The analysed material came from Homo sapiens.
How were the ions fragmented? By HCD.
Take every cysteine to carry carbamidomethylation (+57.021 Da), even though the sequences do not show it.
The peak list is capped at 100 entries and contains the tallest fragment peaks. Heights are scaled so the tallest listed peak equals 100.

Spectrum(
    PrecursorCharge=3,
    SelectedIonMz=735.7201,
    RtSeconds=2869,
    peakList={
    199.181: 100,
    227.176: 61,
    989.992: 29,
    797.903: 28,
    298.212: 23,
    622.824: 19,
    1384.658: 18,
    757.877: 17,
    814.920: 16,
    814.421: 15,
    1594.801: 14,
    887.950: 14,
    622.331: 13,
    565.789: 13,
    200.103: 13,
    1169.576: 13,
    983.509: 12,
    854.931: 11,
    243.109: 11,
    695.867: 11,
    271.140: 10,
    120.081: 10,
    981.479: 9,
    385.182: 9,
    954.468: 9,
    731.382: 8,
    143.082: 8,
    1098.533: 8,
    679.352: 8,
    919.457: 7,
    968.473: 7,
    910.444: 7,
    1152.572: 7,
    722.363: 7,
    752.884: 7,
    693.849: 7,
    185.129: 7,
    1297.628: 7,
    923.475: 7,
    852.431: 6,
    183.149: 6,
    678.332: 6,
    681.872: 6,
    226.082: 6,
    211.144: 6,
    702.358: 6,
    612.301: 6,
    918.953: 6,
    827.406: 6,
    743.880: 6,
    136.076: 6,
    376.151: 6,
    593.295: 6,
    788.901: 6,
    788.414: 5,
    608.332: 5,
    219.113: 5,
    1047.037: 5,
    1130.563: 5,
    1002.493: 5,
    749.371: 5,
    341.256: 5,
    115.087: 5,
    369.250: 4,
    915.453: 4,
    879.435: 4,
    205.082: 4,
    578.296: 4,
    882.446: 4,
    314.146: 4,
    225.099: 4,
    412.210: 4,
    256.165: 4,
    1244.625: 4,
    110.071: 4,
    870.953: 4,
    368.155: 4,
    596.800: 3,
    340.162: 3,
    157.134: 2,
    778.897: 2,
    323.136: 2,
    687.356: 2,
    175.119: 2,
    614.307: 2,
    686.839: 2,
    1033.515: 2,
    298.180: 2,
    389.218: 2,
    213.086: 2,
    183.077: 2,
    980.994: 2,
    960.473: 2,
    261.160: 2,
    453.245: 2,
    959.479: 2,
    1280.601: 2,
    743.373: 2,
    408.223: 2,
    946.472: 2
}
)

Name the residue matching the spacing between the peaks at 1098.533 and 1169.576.
The residue mass of alanine (A) is 71.037, which matches the gap of 71.043.

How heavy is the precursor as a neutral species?
In daltons, 2204.138, from (m/z − 1.00728) × 3.

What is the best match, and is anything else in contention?
LLAAQNPLSQADRPHQLFAD
Certainty: almost certain, 99%

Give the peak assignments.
{"imm H": 110.071, "int AA-CO": 115.087, "imm F": 120.081, "int AA": 143.082, "int LA-CO": 157.134, "int PL-CO": 183.149, "int LA": 185.129, "a(2)": 199.181, "int AQ": 200.103, "y(2)": 205.082, "int PL": 211.144, "int FA": 219.113, "b(2)": 227.176, "int QN": 243.109, "int LAA": 256.165, "int LF": 261.160, "int AAQ": 271.140, "b(3)": 298.212, "int AQN": 314.146, "int QNP": 340.162, "a(4)": 341.256, "b(4)": 369.250, "int AAQN": 385.182, "int QLF": 389.218, "int QNPL": 453.245, "y(5)": 593.295, "int PLSQAD": 612.301, "y(13)²⁺": 749.371, "y(14)-H2O²⁺": 788.901, "y(14)²⁺": 797.903, "y(7)": 827.406, "y(15)²⁺": 854.931, "b(16)²⁺": 870.953, "y(16)-NH3²⁺": 910.444, "y(16)²⁺": 918.953, "y(16)²⁺ isotope": 919.457, "y(17)²⁺": 954.468, "y(18)-H2O²⁺": 980.994, "y(18)-NH3²⁺": 981.479, "y(8)": 983.509, "y(18)²⁺": 989.992, "y(9)": 1098.533, "y(10)": 1169.576, "y(11)-NH3": 1280.601, "y(11)": 1297.628, "y(12)": 1384.658, "y(14)": 1594.801}

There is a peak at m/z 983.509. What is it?
Ion y(8) is the peak at m/z 983.509: the last 8 residues (RPHQLFAD), charge 1+.

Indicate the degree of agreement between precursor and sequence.
A theoretical m/z of 735.7185 puts the error at +2.1 ppm.

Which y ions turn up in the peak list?
y2, y5, y7, y8, y9, y10, y11, y12, y13, y14, y15, y16, y17 and y18.

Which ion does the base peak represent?
For m/z 199.181, the assignment is a(2): the first 2 residues (LL), charge 1+, minus CO.